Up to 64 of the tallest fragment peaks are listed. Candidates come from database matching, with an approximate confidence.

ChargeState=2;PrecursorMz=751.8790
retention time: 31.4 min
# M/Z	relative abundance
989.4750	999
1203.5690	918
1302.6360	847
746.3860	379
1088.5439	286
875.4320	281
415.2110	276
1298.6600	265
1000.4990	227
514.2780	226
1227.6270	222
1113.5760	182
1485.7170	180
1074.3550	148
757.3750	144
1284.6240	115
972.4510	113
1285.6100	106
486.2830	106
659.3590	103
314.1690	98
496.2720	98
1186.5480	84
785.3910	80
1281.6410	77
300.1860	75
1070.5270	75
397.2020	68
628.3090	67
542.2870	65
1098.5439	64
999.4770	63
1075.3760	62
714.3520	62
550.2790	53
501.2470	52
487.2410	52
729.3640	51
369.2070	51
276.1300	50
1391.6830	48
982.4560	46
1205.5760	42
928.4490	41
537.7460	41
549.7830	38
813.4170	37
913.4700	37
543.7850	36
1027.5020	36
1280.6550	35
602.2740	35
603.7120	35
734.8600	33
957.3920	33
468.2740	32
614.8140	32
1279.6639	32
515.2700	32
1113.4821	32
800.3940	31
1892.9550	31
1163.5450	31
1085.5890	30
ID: TVVDVNESRINAW - secure, 99%
PTMs: none
Calculated monoisotopic mass: 1501.7525 Da
Precursor error: -6.0 ppm
Bonds covered: 11 of 12
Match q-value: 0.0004
Protein: UDP-glucose 6-dehydrogenase (UGDH, O60701)
Species: Homo sapiens
Ions assigned: y2 (276.13), b3 (300.19), int(VVD) (314.17), b4-H2O (397.20), b4 (415.21), a5 (486.28), b5-H2O (496.27), b5 (514.28), y10++ (602.27), y5 (659.36), y6-NH3 (729.36), y6 (746.39), b7 (757.38), y7 (875.43), y8-NH3 (972.45), y8 (989.48), b9 (1000.50), y9-H2O (1070.53), a10 (1085.59), y9 (1088.54), b10 (1113.58), y10-NH3 (1186.55), y10 (1203.57), b11 (1227.63), b12-H2O (1280.66), b12-NH3 (1281.64), y11-H2O (1284.62), y11-NH3 (1285.61), b12 (1298.66), y11 (1302.64)

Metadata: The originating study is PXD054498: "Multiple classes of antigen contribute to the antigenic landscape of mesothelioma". Biological source: Homo sapiens. The study maps the HLA class I immunopeptidome of mesothelioma to find candidate vaccine antigens such as cancer-testis antigens, endogenous retrovirus peptides and modified peptides. This deposit holds four pleural effusion cell samples, one per patient with epithelioid mesothelioma, each analysed once; there is no control group. Pleural effusion cells lysed; HLA class I complexes immunoprecipitated with W6/32 on Protein A resin, eluted with 10% acetic acid, filtered through a 5 kDa cutoff; Evosep One Whisper 20 SPD, timsTOF Pro 2 DDA with iRT peptides. Sample conditions: material: pleural effusion cells; clinical group: epithelioid malignant pleural mesothelioma; extract: HLA class I peptides (W6/32 immunoprecipitation). Undigested sample; no protease applied. The peptides were measured on Bruker Daltonics timsTOF series.